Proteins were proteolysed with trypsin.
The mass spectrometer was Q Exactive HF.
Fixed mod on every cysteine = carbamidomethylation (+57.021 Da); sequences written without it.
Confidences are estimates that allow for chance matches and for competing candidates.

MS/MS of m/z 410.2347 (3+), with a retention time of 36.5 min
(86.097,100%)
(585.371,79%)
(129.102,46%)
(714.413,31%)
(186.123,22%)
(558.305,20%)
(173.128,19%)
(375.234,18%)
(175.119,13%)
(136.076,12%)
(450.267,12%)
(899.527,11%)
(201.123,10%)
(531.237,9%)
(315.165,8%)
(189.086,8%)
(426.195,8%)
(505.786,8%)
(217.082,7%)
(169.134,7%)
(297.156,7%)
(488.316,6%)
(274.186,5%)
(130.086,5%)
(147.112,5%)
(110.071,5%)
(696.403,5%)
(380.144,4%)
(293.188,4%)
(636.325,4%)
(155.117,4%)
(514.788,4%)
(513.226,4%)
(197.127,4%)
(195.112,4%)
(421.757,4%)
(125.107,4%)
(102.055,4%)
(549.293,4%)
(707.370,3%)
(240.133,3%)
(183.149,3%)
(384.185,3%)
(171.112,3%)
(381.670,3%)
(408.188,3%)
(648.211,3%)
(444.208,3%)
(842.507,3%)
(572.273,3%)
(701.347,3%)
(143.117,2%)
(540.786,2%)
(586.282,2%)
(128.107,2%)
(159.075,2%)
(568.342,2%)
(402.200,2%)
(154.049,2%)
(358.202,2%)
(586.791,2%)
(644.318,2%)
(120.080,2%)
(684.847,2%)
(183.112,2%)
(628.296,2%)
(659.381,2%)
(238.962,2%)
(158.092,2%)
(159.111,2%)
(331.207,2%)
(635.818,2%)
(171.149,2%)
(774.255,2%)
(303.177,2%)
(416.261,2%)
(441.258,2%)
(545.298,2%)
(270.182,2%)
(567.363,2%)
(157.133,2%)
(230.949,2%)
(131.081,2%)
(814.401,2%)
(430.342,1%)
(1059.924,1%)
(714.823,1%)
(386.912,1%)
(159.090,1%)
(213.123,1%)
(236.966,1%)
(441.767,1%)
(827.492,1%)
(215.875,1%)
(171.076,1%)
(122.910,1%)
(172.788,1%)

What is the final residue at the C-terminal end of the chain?
Arginine (R).

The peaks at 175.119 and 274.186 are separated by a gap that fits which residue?
A difference of 99.067 is observed; it matches valine (V), residue mass 99.068.

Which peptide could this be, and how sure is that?
LSEGKEPLTVR
P(correct): 0.99

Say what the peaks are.
86.097 [immonium L/I], 102.055 [immonium E], 158.092 [y1-NH3], 173.128 [a2], 175.119 [y1], 183.112 [b2-H2O], 186.123 [int. GK], 189.086 [int. SE-CO], 201.123 [b2], 217.082 [int. SE], 274.186 [y2], 293.188 [y5^2], 297.156 [int. EGK-H2O], 315.165 [int. EGK], 375.234 [y3], 421.757 [y7^2], 441.258 [y8-H2O^2], 444.208 [int. EGKE], 450.267 [y8^2], 488.316 [y4], 505.786 [y9-H2O^2], 514.788 [y9^2], 558.305 [y10^2], 567.363 [y5-H2O], 568.342 [y5-NH3], 585.371 [y5], 644.318 [b6], 696.403 [y6-H2O], 714.413 [y6], 842.507 [y7], 899.527 [y8]
Likely interfering peptide: SRQEALEIAGR (3+), giving 303.177 [y3], 416.261 [y4], 545.298 [y5], 572.273 [b5], 814.401 [b7]